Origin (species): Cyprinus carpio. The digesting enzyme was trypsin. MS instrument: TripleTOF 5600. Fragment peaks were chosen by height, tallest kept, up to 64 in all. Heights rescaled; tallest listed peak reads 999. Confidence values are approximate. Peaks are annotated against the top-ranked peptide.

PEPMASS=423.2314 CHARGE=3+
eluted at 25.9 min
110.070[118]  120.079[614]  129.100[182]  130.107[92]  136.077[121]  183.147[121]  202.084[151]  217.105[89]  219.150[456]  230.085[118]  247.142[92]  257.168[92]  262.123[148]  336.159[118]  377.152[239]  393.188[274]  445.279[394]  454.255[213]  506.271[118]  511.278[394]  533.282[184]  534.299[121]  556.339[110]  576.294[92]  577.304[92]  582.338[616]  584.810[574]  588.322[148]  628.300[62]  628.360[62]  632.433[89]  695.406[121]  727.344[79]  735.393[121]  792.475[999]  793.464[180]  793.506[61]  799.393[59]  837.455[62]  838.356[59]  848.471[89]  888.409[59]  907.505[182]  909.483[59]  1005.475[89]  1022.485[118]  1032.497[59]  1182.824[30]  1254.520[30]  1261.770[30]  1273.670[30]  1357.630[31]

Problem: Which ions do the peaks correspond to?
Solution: 110.07 Imm-H; 120.08 Imm-F; 219.15 a2; 247.14 b2; 445.28 y4; 454.26 y8^2; 511.28 y9^2; 533.28 int PIHGQ; 576.29 y10-NH3^2; 582.34 y5; 584.81 y10^2; 792.48 y7; 907.51 y8

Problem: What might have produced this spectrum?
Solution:
- VFNDPIHGQIK	0.99

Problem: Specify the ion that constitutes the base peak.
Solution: The peak at m/z 792.475 is y7: the last 7 residues (PIHGQIK), charge 1+.

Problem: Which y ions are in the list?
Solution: y4, y5, y7, y8, y9 and y10.

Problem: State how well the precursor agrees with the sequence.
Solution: +0.2 ppm, based on a calculated m/z of 423.2313.